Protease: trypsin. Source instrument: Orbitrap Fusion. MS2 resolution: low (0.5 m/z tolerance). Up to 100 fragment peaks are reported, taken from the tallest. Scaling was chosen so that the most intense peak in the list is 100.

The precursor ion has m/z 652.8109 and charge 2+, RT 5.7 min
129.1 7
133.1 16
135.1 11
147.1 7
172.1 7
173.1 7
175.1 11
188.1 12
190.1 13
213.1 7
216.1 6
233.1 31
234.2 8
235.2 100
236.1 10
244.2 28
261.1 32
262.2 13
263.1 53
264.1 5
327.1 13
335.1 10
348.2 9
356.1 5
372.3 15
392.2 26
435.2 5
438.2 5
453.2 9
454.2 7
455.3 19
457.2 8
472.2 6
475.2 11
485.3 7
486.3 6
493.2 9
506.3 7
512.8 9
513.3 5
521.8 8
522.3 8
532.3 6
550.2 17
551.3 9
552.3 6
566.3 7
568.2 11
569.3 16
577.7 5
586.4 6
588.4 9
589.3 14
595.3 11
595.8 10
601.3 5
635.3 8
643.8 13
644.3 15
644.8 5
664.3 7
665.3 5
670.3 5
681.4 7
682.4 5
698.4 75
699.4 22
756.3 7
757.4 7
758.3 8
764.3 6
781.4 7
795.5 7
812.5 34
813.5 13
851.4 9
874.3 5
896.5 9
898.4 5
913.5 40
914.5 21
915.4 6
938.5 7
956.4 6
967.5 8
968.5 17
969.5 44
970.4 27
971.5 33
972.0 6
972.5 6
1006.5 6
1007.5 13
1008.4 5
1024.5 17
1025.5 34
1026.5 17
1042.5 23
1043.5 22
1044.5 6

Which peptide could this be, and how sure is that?
DFETNPNDKPK (99%)

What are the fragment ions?
  129.1 y(1)-H2O
  147.1 y(1)
  235.2 a(2)
  244.2 y(2)
  263.1 b(2)
  372.3 y(3)
  392.2 b(3)
  457.2 y(8)++
  475.2 b(4)-H2O
  493.2 b(4)
  521.8 y(9)++
  589.3 b(5)-H2O
  595.3 y(10)++
  601.3 y(5)
  643.8 precursor-H2O++
  681.4 y(6)-NH3
  698.4 y(6)
  699.4 y(6) M+1
  795.5 y(7)-NH3
  812.5 y(7)
  813.5 y(7) M+1
  896.5 y(8)-NH3
  913.5 y(8)
  914.5 y(8) M+1
  1024.5 y(9)-H2O
  1025.5 y(9)-NH3
  1026.5 y(9)-NH3 M+1
  1042.5 y(9)